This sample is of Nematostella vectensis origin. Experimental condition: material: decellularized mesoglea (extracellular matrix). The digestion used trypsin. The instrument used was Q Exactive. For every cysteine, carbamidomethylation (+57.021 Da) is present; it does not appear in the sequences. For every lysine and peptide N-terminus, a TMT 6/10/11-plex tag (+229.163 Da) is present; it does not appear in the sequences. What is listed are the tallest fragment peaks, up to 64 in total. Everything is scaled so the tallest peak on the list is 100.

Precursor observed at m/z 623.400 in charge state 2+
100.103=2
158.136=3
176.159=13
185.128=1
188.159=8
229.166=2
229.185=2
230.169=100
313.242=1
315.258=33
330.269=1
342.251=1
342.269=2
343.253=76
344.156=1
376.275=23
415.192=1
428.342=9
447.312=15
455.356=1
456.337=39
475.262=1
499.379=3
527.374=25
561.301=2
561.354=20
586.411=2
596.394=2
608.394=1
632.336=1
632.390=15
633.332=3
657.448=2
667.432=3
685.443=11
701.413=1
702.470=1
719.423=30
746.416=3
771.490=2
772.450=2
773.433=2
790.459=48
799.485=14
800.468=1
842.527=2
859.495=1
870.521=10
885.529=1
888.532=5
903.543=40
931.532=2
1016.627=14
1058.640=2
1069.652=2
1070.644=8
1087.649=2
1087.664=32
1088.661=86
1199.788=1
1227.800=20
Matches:
#1 LIASANAK | 99%
Modifications: only the fixed ones
Formula: C50[13C]8H102N12[15N]2O15
Matched intensity: 70%
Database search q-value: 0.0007
Measured neutral mass: 1244.785 Da
Assigned peaks:
- y1 +K, 376.275
- y2 +A, 447.312
- y3 +N, 561.354
- y4 +A, 632.390
- y5 +S, 719.423
- y6 +A, 790.459
- y7 +I, 903.543
- b1 +L, 343.253
- b2 +I, 456.337
- b3 +A, 527.374
- b5 +SA, 685.443
- b6 +N, 799.485
- b7 +A, 870.521
- y5-H2O, 701.413
- y6-H2O, 772.450
- y6-NH3, 773.433
- y7-H2O, 885.529
- b4-H2O, 596.394
- b5-H2O, 667.432
- a1, 315.258
- a2, 428.342
- a3, 499.379
- a5, 657.448
- a6, 771.490
- a7, 842.527
- int(IA), 185.128
- int(ASAN), 344.156
- tag ion, 230.169